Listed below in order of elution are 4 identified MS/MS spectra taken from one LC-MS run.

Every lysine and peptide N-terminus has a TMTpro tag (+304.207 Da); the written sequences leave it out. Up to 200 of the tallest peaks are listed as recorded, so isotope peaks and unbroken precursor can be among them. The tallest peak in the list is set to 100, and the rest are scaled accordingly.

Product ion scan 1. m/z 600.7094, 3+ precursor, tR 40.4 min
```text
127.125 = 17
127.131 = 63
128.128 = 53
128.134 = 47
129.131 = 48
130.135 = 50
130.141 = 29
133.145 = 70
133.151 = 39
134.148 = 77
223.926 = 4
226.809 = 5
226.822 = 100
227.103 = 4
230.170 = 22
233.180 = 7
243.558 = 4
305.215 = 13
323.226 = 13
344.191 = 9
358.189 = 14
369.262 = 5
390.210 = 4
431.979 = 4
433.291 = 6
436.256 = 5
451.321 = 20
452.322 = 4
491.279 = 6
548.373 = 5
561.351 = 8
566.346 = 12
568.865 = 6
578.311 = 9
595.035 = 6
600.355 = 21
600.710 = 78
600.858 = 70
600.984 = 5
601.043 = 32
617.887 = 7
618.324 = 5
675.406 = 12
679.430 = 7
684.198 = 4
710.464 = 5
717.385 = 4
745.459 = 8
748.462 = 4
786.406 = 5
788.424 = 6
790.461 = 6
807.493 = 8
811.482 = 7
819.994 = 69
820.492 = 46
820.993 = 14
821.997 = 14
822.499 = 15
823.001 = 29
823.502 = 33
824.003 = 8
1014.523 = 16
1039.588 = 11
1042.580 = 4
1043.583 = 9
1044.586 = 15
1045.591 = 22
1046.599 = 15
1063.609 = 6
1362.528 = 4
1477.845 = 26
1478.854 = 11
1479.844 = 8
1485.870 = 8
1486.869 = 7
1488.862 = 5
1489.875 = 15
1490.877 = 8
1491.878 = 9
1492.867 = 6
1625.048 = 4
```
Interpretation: KQQQLDK
Confidence: 99%
Alternative assignments: -
Peak annotations: [(127.125, "reporter"), (127.131, "reporter"), (128.128, "reporter"), (128.134, "reporter"), (129.131, "reporter"), (130.135, "reporter"), (130.141, "reporter"), (133.145, "reporter"), (133.151, "reporter"), (134.148, "reporter"), (305.215, "tag ion"), (369.262, "b1(2+)"), (433.291, "b2(2+)"), (451.321, "y1"), (452.322, "y1+i"), (561.351, "b4(2+)"), (566.346, "y2"), (595.035, "prec-NH3(3+)"), (600.710, "prec(3+)"), (601.043, "prec(3+)+i"), (617.887, "b5(2+)"), (675.406, "b6(2+)"), (679.430, "y3"), (790.461, "y4-NH3"), (807.493, "y4"), (1045.591, "y6-H2O"), (1046.599, "y6-H2O+i"), (1063.609, "y6")]

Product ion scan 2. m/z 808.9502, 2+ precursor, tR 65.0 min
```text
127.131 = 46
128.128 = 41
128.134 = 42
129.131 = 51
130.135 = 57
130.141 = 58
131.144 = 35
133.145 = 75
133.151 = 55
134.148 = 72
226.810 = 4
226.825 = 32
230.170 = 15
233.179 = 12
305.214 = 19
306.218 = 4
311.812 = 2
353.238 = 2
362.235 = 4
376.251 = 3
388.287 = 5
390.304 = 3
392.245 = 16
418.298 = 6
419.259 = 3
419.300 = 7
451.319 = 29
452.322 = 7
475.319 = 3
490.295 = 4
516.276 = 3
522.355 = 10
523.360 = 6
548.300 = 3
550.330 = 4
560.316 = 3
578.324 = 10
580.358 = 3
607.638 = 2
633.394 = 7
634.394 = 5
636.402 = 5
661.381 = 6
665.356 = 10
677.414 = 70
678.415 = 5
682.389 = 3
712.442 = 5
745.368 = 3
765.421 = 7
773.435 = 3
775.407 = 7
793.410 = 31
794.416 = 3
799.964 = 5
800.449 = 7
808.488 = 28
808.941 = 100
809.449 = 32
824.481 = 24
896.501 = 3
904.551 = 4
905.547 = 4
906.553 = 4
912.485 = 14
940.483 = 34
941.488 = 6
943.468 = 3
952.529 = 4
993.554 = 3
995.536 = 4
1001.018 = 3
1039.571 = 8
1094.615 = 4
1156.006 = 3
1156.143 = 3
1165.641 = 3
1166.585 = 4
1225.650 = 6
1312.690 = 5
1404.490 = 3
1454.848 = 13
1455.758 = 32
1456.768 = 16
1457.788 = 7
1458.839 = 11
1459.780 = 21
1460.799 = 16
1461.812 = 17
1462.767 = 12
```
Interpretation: SWSQFPEK
Confidence: 99%
Alternative assignments: -
Peak annotations: [(127.131, "reporter"), (128.128, "reporter"), (128.134, "reporter"), (129.131, "reporter"), (130.135, "reporter"), (130.141, "reporter"), (131.144, "reporter"), (133.145, "reporter"), (133.151, "reporter"), (134.148, "reporter"), (305.214, "tag ion"), (306.218, "tag ion+i"), (392.245, "b1"), (451.319, "y1"), (452.322, "y1+i"), (550.330, "a2"), (560.316, "b2-H2O"), (578.324, "b2"), (580.358, "y2"), (665.356, "b3"), (677.414, "y3"), (678.415, "y3+i"), (765.421, "a4"), (775.407, "b4-H2O"), (793.410, "b4"), (794.416, "b4+i"), (824.481, "y4"), (912.485, "a5"), (940.483, "b5"), (941.488, "b5+i"), (1039.571, "y6"), (1166.585, "b7"), (1225.650, "y7")]

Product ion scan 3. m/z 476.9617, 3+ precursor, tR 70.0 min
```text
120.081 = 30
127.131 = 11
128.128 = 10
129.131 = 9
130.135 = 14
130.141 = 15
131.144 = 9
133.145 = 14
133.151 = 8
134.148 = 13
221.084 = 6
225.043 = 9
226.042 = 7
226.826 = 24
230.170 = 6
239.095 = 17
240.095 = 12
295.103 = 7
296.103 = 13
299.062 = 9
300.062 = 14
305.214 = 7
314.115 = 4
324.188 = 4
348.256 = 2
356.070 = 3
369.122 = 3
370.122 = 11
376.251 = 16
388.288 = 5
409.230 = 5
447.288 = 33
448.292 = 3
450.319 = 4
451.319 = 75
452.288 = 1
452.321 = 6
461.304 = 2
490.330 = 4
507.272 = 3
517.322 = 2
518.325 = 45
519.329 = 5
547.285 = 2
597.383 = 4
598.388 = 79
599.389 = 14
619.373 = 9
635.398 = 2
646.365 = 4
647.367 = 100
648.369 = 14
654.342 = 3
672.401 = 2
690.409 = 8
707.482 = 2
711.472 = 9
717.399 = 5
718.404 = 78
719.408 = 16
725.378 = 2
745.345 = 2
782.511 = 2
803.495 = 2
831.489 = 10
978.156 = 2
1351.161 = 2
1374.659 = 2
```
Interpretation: AAAEALFK
Confidence: 99%
Alternative assignments: -
Peak annotations: [(120.081, "imm(F)"), (127.131, "reporter"), (128.128, "reporter"), (129.131, "reporter"), (130.135, "reporter"), (130.141, "reporter"), (131.144, "reporter"), (133.145, "reporter"), (133.151, "reporter"), (134.148, "reporter"), (305.214, "tag ion"), (348.256, "a1"), (376.251, "b1"), (447.288, "b2"), (448.292, "b2+i"), (451.319, "y1"), (452.321, "y1+i"), (490.330, "a3"), (518.325, "b3"), (519.329, "b3+i"), (598.388, "y2"), (599.389, "y2+i"), (619.373, "a4"), (647.367, "b4"), (648.369, "b4+i"), (690.409, "a5"), (711.472, "y3"), (718.404, "b5"), (719.408, "b5+i"), (782.511, "y4"), (803.495, "a6"), (831.489, "b6")]
Likely interfering peptide: SDFAALLPHR/3 at m/z 477.61, with y3 409.230, b2 507.272, y5 635.398, b3 654.342, b4 725.378

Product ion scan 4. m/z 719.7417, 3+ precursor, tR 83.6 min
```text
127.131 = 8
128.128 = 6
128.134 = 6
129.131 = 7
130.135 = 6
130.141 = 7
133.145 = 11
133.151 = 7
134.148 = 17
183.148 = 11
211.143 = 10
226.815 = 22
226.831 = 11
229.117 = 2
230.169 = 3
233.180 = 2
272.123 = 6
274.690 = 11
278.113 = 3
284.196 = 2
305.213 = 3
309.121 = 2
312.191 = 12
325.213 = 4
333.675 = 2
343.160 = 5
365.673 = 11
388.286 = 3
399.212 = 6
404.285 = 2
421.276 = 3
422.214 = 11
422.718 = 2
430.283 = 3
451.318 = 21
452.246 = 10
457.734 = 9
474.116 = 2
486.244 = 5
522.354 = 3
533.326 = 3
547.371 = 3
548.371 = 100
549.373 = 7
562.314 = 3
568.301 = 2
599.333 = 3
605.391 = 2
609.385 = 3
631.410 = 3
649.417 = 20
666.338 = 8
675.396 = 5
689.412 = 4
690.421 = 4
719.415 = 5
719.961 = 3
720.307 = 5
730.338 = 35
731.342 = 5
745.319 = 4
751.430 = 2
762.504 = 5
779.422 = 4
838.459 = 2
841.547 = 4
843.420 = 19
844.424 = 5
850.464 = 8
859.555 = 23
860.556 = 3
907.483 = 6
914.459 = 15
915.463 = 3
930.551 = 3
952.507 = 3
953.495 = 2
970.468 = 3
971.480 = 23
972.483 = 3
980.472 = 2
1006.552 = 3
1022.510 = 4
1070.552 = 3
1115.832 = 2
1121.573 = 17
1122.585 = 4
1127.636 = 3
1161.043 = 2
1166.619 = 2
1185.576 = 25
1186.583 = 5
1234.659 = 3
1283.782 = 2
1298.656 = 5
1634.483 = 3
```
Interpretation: M[Oxidation]YDLAGVDLPLTPK
Confidence: 99%
Alternative assignments: -
Peak annotations: [(127.131, "reporter"), (128.128, "reporter"), (128.134, "reporter"), (129.131, "reporter"), (130.135, "reporter"), (130.141, "reporter"), (133.145, "reporter"), (133.151, "reporter"), (134.148, "reporter"), (183.148, "LP-CO internal"), (211.143, "LP internal"), (229.117, "DL internal"), (272.123, "GVD internal"), (274.690, "y2(2+)"), (305.213, "tag ion"), (312.191, "PLT internal"), (325.213, "y3(2+)"), (343.160, "AGVD internal"), (421.276, "y5-H2O(2+)"), (430.283, "y5(2+)"), (451.318, "y1"), (452.246, "b1"), (548.371, "y2"), (549.373, "y2+i"), (631.410, "y3-H2O"), (649.417, "y3"), (666.338, "b3-CH4SO"), (730.338, "b3"), (731.342, "b3+i"), (762.504, "y4"), (779.422, "b4-CH4SO"), (841.547, "y5-H2O"), (843.420, "b4"), (844.424, "b4+i"), (850.464, "b5-CH4SO"), (859.555, "y5"), (860.556, "y5+i"), (907.483, "b6-CH4SO"), (914.459, "b5"), (915.463, "b5+i"), (971.480, "b6"), (972.483, "b6+i"), (1006.552, "b7-CH4SO"), (1070.552, "b7"), (1121.573, "b8-CH4SO"), (1122.585, "b8-CH4SO+i"), (1185.576, "b8"), (1186.583, "b8+i"), (1234.659, "b9-CH4SO"), (1298.656, "b9")]

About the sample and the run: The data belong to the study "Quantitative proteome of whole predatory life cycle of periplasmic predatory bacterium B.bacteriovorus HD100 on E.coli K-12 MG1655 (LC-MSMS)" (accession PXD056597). Origin (species): Bdellovibrio bacteriovorus HD100. Sample conditions: strain: HD100 and K-12 MG1655; material: cell pellet; genotype: wild type; medium: Ca/HEPES buffer. Digestion protease: trypsin. Instrument = Orbitrap Fusion Lumos.